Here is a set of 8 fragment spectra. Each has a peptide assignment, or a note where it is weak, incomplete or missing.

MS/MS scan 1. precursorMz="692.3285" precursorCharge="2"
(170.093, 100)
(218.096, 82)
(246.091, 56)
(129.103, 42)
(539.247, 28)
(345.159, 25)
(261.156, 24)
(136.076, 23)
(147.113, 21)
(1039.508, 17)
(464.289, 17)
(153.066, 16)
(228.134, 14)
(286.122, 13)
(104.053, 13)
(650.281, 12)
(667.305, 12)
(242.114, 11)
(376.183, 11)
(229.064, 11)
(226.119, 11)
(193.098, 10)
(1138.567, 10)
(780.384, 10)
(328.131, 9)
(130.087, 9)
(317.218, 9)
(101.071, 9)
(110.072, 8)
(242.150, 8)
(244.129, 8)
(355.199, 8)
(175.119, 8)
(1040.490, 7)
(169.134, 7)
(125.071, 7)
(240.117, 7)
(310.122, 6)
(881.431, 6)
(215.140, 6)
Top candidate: NMVGTTLQYDNK (0.99)
Assigned peaks: 147.11 = y1, 261.16 = y2, 376.18 = y3, 539.25 = y4, 667.31 = y5, 780.38 = y6, 881.43 = y7, 1039.51 = y9, 1138.57 = y10, 246.09 = b2, 345.16 = b3, 129.10 = y1-H2O, 130.09 = y1-NH3, 244.13 = y2-NH3, 650.28 = y5-NH3, 229.06 = b2-NH3, 328.13 = b3-NH3, 218.10 = a2, 215.14 = int. TL, 242.15 = int. LQ, 101.07 = imm(Q), 104.05 = imm(M), 136.08 = imm(Y)

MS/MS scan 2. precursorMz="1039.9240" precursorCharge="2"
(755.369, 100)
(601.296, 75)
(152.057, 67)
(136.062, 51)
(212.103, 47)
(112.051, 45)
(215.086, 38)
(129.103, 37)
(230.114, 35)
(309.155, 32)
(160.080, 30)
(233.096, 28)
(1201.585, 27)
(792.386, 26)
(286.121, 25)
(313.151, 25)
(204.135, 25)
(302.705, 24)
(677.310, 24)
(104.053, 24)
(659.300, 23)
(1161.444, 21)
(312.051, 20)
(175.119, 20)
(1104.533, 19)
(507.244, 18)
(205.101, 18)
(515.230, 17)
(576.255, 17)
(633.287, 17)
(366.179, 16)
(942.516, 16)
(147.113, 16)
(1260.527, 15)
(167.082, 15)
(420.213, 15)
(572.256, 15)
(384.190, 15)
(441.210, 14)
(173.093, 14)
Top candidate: MTAGTAGLVDEEETS(ph)SSEGK (0.60); else MTAGTAGLVDEEET(ph)SSSEGK (0.15); else MTAGTAGLVDEEETSS(ph)SEGK (0.10)
Same sequence; the site is what is uncertain.
Assigned peaks under the best match: 147.11 = y1, 204.14 = y2, 420.21 = y4, 507.24 = y5, 233.10 = b2, 129.10 = y1-H2O, 677.31 = y7-H3PO4, 215.09 = b2-H2O, 286.12 = b3-H2O, 515.23 = b6-H2O, 572.26 = b7-H2O, 205.10 = a2, 212.10 = int. TAG-H2O, 230.11 = int. TAG, 104.05 = imm(M)

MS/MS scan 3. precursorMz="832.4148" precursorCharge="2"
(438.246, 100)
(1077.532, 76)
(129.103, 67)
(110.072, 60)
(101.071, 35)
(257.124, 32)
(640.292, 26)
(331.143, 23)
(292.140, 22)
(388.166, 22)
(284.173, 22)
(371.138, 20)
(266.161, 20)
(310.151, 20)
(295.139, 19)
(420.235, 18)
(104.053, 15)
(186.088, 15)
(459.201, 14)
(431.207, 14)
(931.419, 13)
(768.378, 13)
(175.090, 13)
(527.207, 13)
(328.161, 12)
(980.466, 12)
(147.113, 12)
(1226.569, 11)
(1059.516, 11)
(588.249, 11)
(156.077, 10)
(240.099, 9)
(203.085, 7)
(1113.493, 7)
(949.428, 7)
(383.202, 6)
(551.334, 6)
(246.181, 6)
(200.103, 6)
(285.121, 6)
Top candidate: MAQGAKPGEGGELPGHK (0.99)
Assigned peaks: 147.11 = y1, 284.17 = y2, 438.25 = y4, 551.33 = y5, 980.47 = y10, 1077.53 = y11, 203.09 = b2, 331.14 = b3, 388.17 = b4, 459.20 = b5, 1113.49 = b12, 1226.57 = b13, 129.10 = y1-H2O, 266.16 = y2-H2O, 420.24 = y4-H2O, 1059.52 = y11-H2O, 371.14 = b4-NH3, 175.09 = a2, 431.21 = a5, 186.09 = int. QG, 200.10 = int. AQ, 257.12 = int. AQG, 292.14 = int. PGH, 328.16 = int. AQGA, 527.21 = int. PGEGGE, 101.07 = imm(Q), 104.05 = imm(M), 110.07 = imm(H)

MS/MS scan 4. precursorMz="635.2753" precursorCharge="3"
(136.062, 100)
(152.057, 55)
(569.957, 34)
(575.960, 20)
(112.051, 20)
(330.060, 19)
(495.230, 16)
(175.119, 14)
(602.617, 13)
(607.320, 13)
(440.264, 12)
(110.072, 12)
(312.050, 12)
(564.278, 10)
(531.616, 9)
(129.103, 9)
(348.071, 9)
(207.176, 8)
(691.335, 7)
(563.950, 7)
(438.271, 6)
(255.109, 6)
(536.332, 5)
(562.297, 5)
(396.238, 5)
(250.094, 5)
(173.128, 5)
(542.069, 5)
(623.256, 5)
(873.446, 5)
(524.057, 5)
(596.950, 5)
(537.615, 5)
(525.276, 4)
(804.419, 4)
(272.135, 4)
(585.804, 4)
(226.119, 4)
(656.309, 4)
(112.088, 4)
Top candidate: DRGPS(ph)PSRS(ph)IESSNVR (0.60); else DRGPS(ph)PS(ph)RSIESSNVR (0.25)
Same sequence; the site is what is uncertain.
Assigned peaks under the best match: 175.12 = y1, 562.30 = y5, 691.34 = y6, 804.42 = y7, 656.31 = y11++, 272.14 = b2, 873.45 = y8-H3PO4, 607.32 = y11-H3PO4++, 255.11 = b2-NH3, 495.23 = b5-H3PO4, 602.62 = precursor-H3PO4+++, 112.09 = imm(R-NH3)

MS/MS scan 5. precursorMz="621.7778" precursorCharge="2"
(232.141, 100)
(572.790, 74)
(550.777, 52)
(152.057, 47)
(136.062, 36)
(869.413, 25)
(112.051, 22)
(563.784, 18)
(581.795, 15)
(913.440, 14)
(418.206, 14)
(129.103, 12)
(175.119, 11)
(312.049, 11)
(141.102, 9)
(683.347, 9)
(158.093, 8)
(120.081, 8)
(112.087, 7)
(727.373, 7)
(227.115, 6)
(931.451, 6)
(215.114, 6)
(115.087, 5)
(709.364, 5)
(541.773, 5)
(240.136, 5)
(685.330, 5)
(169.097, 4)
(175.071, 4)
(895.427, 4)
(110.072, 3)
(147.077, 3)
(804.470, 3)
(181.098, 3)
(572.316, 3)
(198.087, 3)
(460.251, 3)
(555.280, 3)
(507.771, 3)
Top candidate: SSSRPTS(ph)IDGR (0.70); else SSSRPT(ph)SIDGR (0.25)
Same sequence; the site is what is uncertain.
Assigned peaks under the best match: 175.12 = y1, 232.14 = y2, 460.25 = y4, 175.07 = b2, 418.21 = b4, 158.09 = y1-NH3, 215.11 = y2-NH3, 727.37 = y7-H3PO4, 685.33 = b7-H3PO4, 913.44 = b9-H3PO4, 147.08 = a2, 572.79 = precursor-H3PO4++, 112.09 = imm(R-NH3)

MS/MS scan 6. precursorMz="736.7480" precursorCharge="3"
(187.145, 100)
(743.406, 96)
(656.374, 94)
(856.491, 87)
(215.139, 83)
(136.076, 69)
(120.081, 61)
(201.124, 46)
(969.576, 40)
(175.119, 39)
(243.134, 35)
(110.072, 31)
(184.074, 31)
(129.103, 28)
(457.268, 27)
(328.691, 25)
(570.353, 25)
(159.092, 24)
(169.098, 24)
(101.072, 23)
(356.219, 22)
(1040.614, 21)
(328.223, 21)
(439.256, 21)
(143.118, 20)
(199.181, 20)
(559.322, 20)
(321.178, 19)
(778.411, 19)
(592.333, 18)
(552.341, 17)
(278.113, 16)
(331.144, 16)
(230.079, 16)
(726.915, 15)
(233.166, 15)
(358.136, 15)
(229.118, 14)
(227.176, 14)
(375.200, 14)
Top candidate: TLLELIQDNQALLSPAIAER (0.99)
Assigned peaks: 175.12 = y1, 375.20 = y3, 559.32 = y5, 656.37 = y6, 328.69 = y6++, 743.41 = y7, 856.49 = y8, 969.58 = y9, 1040.61 = y10, 215.14 = b2, 328.22 = b3, 457.27 = b4, 570.35 = b5, 439.26 = b4-H2O, 552.34 = b5-H2O, 187.15 = a2, 169.10 = int. PA, 199.18 = int. LL-CO, 201.12 = int. LS, 227.18 = int. LL, 230.08 = int. DN, 243.13 = int. LE, 356.22 = int. LLE, 358.14 = int. QDN, 101.07 = imm(Q)

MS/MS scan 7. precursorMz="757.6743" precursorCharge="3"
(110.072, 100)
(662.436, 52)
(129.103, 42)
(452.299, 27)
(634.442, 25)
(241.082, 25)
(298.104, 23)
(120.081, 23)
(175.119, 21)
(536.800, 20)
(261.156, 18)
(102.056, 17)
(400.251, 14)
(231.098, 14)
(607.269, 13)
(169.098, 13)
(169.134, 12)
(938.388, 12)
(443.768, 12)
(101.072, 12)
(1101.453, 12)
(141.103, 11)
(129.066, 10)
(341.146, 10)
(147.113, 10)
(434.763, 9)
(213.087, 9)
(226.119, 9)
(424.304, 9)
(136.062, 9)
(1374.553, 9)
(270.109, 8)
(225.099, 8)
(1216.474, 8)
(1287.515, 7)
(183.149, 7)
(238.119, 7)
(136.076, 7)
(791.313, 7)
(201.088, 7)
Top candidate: RVPVPLHSADYFS(ph)DESSER (0.95)
Assigned peaks: 175.12 = y1, 607.27 = y5, 452.30 = b4, 662.44 = b6, 400.25 = b7++, 443.77 = b8++, 536.80 = b10++, 791.31 = y7-H3PO4, 938.39 = y8-H3PO4, 1101.45 = y9-H3PO4, 1216.47 = y10-H3PO4, 1287.52 = y11-H3PO4, 1374.55 = y12-H3PO4, 120.08 = b2-NH3++, 434.76 = b8-H2O++, 424.30 = a4, 634.44 = a6, 225.10 = int. HS, 102.06 = imm(E), 110.07 = imm(H), 136.08 = imm(Y)

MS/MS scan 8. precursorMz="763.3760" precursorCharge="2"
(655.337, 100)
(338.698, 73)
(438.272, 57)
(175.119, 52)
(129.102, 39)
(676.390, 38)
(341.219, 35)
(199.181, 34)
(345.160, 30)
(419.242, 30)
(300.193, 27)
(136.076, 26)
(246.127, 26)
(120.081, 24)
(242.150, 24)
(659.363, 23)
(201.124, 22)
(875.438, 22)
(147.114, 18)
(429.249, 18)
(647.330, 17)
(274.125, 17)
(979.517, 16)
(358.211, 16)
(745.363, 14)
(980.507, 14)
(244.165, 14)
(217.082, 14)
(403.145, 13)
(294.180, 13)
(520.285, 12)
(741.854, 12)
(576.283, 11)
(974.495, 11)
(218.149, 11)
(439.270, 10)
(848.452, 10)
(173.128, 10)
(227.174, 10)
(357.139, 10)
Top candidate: TDGGGFVTDTRPFR (0.90)
Assigned peaks: 175.12 = y1, 419.24 = y3, 676.39 = y5, 655.34 = y12++, 217.08 = b2, 659.36 = y5-NH3, 875.44 = y7-NH3, 120.08 = imm(F)

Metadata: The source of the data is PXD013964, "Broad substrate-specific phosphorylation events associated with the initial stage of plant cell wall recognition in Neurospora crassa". organism=Neurospora crassa. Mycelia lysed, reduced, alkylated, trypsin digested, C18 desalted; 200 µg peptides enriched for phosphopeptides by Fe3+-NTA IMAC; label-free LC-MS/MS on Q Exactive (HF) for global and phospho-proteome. Cleaved with trypsin.